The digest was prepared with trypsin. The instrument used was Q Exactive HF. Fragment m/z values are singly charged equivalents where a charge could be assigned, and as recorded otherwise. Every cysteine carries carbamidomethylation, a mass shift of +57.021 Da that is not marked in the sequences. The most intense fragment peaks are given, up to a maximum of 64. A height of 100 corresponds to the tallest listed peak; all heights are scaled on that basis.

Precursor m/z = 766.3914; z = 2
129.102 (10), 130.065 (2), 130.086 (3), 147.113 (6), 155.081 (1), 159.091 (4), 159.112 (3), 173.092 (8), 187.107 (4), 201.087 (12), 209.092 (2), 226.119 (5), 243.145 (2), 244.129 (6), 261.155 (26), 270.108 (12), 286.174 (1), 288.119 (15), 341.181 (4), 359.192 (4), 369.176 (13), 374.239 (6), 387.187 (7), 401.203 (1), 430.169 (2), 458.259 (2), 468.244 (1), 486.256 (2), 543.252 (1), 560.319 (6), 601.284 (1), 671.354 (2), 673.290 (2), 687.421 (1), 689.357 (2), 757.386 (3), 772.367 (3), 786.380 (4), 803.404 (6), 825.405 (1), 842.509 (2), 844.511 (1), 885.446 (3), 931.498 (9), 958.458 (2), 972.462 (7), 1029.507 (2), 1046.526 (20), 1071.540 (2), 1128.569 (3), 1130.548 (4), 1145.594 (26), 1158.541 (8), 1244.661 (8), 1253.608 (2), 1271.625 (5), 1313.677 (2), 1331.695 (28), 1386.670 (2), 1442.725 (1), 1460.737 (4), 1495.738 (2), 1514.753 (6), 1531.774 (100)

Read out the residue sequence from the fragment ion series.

The precursor ion at m/z 766.3914 carries charge 2+, so its neutral mass is 1530.768 Da.

y ions read from the C-terminal end; the starting point is water plus a proton (19.018):
y1 147.113: +128.095 = K
y2 261.155: +114.042 = N
y3 374.239: +113.084 = L/I
y4 560.319: +186.080 = W
y5 689.357: +129.038 = E
y6 803.404: +114.047 = N
y7 931.498: +128.094 = K
y8 1046.526: +115.028 = D
y9 1145.594: +99.068 = V
y10 1244.661: +99.067 = V
y11 1331.695: +87.034 = S
y12 1460.737: +129.042 = E
Difference between MH+ and the last y ion: 71.04 = A

Start at 1.007 (a proton) and follow the b series from the N-terminus:
b2 201.087: +200.080 = a gap that may be A + E (this step gives no order)
b3 288.119: +87.032 = S
b4 387.187: +99.068 = V
b5 486.256: +99.069 = V
b6 601.284: +115.028 = D
b? 972.462: +371.178 = a stretch of undetermined residues
b? 1158.541: +186.079 = W
b? 1271.625: +113.084 = L/I
Delta mass, final b ion to full peptide (MH+ minus water): 242.14 = a gap that may be E + L/I, or K + N (this step gives no order)

Result: AESVVDKNEWINK, 1530.768 Da (calculated). The mass differences alone cannot distinguish L from I.

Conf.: almost certain, 99%
Assignments:
129.102,y1-H2O
130.086,y1-NH3
147.113,y1
159.091,imm. W
159.112,internal SV-CO
173.092,a2
187.107,internal SV
201.087,b2
243.145,y2-H2O
244.129,y2-NH3
261.155,y2
270.108,b3-H2O
286.174,internal SVV
288.119,b3
359.192,a4
369.176,b4-H2O
374.239,y3
387.187,b4
401.203,internal SVVD
430.169,internal NEW
458.259,a5
468.244,b5-H2O
486.256,b5
543.252,internal NEWI
560.319,y4
601.284,b6
671.354,y5-H2O
689.357,y5
757.386,precursor-H2O 2+
786.380,y6-NH3
803.404,y6
825.405,b8-H2O
931.498,y7
972.462,b9
1029.507,y8-NH3
1046.526,y8
1128.569,y9-NH3
1130.548,a10
1145.594,y9
1158.541,b10
1244.661,y10
1253.608,b11-H2O
1271.625,b11
1313.677,y11-H2O
1331.695,y11
1442.725,y12-H2O
1460.737,y12
1531.774,precursor